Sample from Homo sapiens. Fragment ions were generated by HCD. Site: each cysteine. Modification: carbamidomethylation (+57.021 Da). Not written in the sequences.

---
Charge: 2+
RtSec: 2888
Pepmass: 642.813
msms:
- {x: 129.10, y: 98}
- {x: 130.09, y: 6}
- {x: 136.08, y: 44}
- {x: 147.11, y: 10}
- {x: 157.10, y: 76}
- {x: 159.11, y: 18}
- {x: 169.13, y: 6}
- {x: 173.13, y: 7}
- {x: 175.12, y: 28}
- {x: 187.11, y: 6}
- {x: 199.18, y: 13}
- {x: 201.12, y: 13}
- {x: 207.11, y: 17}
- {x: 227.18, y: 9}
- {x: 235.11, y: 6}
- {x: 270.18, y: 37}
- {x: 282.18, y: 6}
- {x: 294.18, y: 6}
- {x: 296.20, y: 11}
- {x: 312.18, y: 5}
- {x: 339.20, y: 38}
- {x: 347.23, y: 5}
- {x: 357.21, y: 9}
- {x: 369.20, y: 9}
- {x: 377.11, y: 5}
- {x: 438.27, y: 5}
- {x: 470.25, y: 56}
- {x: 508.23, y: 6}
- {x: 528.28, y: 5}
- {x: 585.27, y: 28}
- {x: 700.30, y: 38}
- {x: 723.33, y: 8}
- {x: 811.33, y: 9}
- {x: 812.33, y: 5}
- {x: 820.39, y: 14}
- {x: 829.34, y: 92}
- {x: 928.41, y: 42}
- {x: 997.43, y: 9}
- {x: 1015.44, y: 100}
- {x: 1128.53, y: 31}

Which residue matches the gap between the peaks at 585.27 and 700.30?
Subtraction gives 115.03, which matches the residue mass of aspartate (D) (115.03).

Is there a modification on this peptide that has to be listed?
Yes, it bears carbamylation on the N-terminus.

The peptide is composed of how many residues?
Number of residues: 11.

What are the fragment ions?
| m/z | ion |
|---|---|
| 175.12 | y1 +R |
| 312.18 | y2 +H |
| 369.20 | y3 +G |
| 470.25 | y4 +T |
| 585.27 | y5 +D |
| 700.30 | y6 +D |
| 829.34 | y7 +E |
| 928.41 | y8 +V |
| 1015.44 | y9 +S |
| 508.23 | y9^2 |
| 1128.53 | y10 +L |
| 157.10 | b1 +(carb)-I |
| 270.18 | b2 +L |
| 357.21 | b3 +S |
| 811.33 | y7-H2O |
| 997.43 | y9-H2O |
| 339.20 | b3-H2O |
| 438.27 | b4-H2O |
| 129.10 | a1 |
| 159.11 | int. SV-CO |
| 173.13 | int. LS-CO |
| 187.11 | int. SV |
| 201.12 | int. LS |

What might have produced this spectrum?
(carb)-ILSVEDDTGHR (high)

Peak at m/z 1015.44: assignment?
You are looking at y9 at m/z 1015.44, which corresponds to the last 9 residues (SVEDDTGHR), charge 1+.

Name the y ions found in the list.
y1, y2, y3, y4, y5, y6, y7, y8, y9 and y10.

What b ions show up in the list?
b1, b2 and b3.

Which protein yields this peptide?
Stalled ribosome sensor GCN1 (GCN1, Q92616), residues 2140 to 2150.